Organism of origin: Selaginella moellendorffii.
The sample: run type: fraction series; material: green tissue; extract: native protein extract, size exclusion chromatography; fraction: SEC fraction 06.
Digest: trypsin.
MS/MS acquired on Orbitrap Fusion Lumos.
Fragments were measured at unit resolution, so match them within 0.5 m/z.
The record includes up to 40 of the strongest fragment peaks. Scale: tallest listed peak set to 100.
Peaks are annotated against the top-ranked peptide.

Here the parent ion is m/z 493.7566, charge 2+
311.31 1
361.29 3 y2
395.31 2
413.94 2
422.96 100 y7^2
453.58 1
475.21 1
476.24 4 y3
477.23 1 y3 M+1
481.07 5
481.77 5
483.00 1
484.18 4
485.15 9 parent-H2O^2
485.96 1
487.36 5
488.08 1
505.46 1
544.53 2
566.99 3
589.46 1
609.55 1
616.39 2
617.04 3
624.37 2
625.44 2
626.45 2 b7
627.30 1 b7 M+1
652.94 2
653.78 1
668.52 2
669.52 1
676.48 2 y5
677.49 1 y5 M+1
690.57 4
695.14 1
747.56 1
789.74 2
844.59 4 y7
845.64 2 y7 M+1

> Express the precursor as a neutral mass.
985.499 Da, i.e. (m/z − 1.00728) × 2.

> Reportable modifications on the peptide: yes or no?
The answer is no.

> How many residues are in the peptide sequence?
Residues: 9.

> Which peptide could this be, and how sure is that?
AAPASIDWR
Confidence: 99%

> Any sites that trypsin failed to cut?
No, none.

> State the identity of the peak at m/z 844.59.
m/z 844.59: y7, the last 7 residues (PASIDWR), charge 1+.